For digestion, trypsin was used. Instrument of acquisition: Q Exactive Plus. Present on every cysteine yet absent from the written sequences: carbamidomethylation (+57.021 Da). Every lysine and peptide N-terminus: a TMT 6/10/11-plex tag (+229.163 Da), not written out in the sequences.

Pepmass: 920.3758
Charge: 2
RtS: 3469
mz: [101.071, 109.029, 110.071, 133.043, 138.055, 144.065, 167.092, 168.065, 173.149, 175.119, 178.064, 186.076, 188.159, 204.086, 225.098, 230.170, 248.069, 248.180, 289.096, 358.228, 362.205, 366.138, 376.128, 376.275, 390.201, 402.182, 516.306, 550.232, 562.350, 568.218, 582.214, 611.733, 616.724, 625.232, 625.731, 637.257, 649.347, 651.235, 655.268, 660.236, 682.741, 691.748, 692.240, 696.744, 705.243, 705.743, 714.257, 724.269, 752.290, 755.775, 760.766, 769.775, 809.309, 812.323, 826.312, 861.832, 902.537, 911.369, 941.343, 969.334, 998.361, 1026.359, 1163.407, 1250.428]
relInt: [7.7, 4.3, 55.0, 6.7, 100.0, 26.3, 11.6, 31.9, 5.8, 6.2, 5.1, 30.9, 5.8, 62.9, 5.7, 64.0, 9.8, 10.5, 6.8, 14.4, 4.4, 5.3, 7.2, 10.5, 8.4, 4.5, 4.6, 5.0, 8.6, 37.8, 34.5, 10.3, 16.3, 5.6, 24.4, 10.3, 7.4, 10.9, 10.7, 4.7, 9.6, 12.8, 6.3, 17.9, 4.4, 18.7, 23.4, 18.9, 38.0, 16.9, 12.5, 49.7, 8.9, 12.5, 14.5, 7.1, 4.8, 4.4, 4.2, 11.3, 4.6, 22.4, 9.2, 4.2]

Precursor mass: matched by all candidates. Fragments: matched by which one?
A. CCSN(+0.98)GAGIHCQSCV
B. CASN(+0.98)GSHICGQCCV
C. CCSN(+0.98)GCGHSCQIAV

Choose C, CCSN(+0.98)GCGHSCQIAV. Series b and y, matched ions: 6 for A, 2 for B and 14 for C.

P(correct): 99%
Labelled peaks: 390.201 (b1), 550.232 (b2), 637.257 (b3), 752.290 (b4), 809.309 (b5), 969.334 (b6), 1026.359 (b7), 1163.407 (b8), 582.214 (b8^2), 625.731 (b9^2), 705.743 (b10^2), 769.775 (b11^2), 826.312 (b12^2), 861.832 (b13^2), 616.724 (b9-18^2), 696.744 (b10-18^2), 760.766 (b11-18^2), 362.205 (a1), 941.343 (a6), 998.361 (a7), 911.369 (p-18^2), 376.128 (internal SCQ), 402.182 (internal CQI), 101.071 (Q immonium), 110.071 (H immonium), 133.043 (C(cam) immonium), 230.170 (intact tag)